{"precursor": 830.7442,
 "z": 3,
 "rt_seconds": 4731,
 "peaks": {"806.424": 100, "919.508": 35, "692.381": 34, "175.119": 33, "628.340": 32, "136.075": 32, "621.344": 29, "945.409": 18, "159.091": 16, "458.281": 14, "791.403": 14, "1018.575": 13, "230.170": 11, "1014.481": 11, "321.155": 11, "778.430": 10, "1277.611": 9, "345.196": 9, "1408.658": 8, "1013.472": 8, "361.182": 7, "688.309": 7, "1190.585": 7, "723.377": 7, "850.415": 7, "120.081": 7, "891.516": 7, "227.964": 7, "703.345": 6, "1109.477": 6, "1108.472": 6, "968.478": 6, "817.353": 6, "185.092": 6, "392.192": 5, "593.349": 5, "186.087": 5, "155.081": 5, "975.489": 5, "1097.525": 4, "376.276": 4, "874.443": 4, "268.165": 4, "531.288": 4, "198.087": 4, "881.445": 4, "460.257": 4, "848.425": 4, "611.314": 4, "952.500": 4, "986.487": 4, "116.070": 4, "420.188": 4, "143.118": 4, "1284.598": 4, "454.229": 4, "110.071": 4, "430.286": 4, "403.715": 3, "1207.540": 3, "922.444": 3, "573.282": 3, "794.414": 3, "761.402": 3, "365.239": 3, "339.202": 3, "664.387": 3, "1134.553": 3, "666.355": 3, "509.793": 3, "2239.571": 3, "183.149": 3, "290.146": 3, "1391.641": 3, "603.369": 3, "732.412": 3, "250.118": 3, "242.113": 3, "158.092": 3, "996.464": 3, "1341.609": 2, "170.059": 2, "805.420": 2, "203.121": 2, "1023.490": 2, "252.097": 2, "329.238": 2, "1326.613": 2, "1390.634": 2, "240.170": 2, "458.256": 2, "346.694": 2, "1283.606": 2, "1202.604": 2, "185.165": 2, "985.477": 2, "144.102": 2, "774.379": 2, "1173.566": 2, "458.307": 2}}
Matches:
1) (tmt)-DLYANIVM(ox)SGGTTMYPGIADR, good
Formula: C105[13C]4H173N26[15N]O35S2 | Calculated mass: 2489.2133 Da | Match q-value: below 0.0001 | Measured neutral mass: 2489.211 Da | Order not fixed by the main ion series: M8-T12, G17-I18
Ions assigned: 136.075 -> immonium Y, 155.081 -> int. PG, 158.092 -> y1-NH3, 175.119 -> y1, 186.087 -> int. AN, 230.170 -> intact tag, 268.165 -> int. PGI, 290.146 -> y2, 339.202 -> int. PGIA, 345.196 -> b1, 361.182 -> y3, 430.286 -> a2, 454.229 -> int. PGIAD, 458.281 -> b2, 531.288 -> y5, 593.349 -> a3, 611.314 -> y6-NH3, 621.344 -> b3, 628.340 -> y6, 664.387 -> a4, 692.381 -> b4, 774.379 -> y7-NH3, 778.430 -> a5, 791.403 -> y7, 806.424 -> b5, 891.516 -> a6, 919.508 -> b6, 922.444 -> y8, 1018.575 -> b7, 1023.490 -> y9, 1408.658 -> y14-CH4SO

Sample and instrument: Sample: Drosophila melanogaster. Recorded for this sample: material: embryos; time: 18-24 h after egg laying; extract: anti-HA immunoprecipitation; mixed conditions: BRWD3-HA IP and Oregon-R control IP, 3 replicates each. Peptides were generated by digestion with trypsin. Instrument = Orbitrap Fusion; fragmentation = HCD.